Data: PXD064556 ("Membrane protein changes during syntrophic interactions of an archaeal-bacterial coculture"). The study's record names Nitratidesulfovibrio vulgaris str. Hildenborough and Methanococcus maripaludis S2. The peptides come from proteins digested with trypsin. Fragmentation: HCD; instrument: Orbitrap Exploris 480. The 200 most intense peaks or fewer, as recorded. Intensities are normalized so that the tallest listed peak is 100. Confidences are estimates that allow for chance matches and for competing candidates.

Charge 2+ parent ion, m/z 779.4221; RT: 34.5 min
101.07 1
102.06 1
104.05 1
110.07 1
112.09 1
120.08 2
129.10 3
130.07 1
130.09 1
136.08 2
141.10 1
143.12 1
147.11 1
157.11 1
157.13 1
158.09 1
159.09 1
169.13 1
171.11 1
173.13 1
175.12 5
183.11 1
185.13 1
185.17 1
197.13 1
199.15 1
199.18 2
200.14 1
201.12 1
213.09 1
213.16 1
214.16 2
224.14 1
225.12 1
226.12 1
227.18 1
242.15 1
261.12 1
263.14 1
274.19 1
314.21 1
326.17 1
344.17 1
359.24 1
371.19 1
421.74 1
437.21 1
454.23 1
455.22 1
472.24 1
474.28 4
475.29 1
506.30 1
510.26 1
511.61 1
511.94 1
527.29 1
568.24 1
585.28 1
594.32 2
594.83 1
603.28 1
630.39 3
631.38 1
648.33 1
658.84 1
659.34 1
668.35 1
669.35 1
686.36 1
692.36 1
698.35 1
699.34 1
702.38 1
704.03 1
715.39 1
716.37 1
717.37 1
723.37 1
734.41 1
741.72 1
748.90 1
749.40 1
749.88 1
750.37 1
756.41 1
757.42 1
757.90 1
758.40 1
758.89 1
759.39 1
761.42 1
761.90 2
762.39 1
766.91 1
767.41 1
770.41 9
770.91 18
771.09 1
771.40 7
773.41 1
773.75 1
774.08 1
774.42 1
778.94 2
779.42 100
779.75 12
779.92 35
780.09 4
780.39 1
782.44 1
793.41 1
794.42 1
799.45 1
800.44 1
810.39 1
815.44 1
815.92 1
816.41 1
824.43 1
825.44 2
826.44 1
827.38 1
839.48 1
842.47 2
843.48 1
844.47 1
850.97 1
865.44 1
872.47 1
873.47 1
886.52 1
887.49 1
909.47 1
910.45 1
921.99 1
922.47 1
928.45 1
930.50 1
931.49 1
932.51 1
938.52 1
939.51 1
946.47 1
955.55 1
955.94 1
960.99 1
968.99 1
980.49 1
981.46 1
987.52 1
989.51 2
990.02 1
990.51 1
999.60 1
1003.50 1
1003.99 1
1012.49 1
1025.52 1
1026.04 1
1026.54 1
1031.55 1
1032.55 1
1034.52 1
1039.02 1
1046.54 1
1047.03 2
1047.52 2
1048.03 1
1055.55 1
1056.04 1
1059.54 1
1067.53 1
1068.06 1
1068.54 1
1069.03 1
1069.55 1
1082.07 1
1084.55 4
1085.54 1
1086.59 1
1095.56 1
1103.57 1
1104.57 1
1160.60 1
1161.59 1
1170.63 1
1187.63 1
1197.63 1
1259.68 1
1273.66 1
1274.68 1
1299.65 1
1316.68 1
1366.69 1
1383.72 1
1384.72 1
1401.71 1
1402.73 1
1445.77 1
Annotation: y1+ (175.12) | y4+ (630.39) | y6+ (842.47) | y6++ (421.74) | y7+ (955.55) | y8+ (1086.59) | y9+ (1187.63) | y9++ (594.32) | y10+ (1316.68) | y10++ (658.84) | y11++ (715.39) | b2+ (242.15) | b3+ (371.19) | b4+ (472.24) | b5+ (603.28) | b6+ (716.37) | b8+ (928.45) | b11+ (1383.72) | b11++ (692.36) | y1-H2O+ (157.11) | y1-NH3+ (158.09) | y6-NH3+ (825.44) | y7-NH3+ (938.52) | y9-NH3+ (1170.63) | y10-NH3+ (1299.65) | b2-H2O+ (224.14) | b2-NH3+ (225.12) | b4-H2O+ (454.23) | b4-NH3+ (455.22) | b5-H2O+ (585.28) | b6-H2O+ (698.35) | b6-NH3+ (699.34) | b8-H2O+ (910.45) | b11-NH3+ (1366.69) | a1+ (101.07) | a2+ (214.16) | parent-H2O++ (770.41) | parent-NH3++ (770.91) | parent++ (779.42) | int(PD) (213.09) | int(LPD) (326.17) | int(PDLWR) (668.35) | imm E (102.06) | imm M (104.05) | imm R-NH3 (112.09) | imm W (159.09) | y9++ 13C (594.83) | y10++ 13C (659.34) | b6+ 13C (717.37) | parent-NH3++ 13C (771.40) | parent++ 13C (779.92) | b11+ 13C (1384.72)
Top hit: QIETMLPDLWRR
Est. probability: 0.90
PTMs: none
Molecular formula: C69H112N20O19S
Bonds covered: 8 of 11
Order not shown by the fragments: P7-D8, L9-R11